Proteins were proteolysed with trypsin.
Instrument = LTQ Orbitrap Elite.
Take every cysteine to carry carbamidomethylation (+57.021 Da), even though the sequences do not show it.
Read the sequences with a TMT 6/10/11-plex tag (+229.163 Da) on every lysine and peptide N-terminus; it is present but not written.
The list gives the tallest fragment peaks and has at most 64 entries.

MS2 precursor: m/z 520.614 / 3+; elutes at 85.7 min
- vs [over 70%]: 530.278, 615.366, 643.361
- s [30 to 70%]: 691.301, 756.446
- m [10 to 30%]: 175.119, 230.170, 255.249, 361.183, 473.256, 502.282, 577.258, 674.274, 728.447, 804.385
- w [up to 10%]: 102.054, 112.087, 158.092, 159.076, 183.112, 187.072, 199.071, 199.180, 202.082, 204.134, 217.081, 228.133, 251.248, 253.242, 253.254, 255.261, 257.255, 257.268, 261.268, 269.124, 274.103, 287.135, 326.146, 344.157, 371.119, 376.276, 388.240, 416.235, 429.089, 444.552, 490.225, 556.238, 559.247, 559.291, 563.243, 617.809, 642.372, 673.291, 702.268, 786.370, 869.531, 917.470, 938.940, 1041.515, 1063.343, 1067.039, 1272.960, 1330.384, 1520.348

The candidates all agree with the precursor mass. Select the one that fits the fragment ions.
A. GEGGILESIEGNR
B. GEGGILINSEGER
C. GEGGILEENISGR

B

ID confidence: very strong
Fragment matches: 102.05 immonium E, 112.09 immonium R-17, 158.09 y1-17, 159.08 EG-28 internal, 175.12 y1, 187.07 EG internal, 199.07 SE-18 internal, 202.08 NS internal, 217.08 SE internal, 228.13 IN internal, 230.17 tag ion, 274.10 SEG internal, 287.14 y2-17, 344.16 y3-17, 361.18 y3, 388.24 a2, 416.24 b2, 473.26 b3, 490.23 y4, 502.28 a4, 530.28 b4, 559.25 y5-18, 577.26 y5, 615.37 a5, 643.36 b5, 673.29 y6-18, 674.27 y6-17, 691.30 y6, 728.45 a6, 756.45 b6, 786.37 y7-18, 804.39 y7, 869.53 b7, 917.47 y8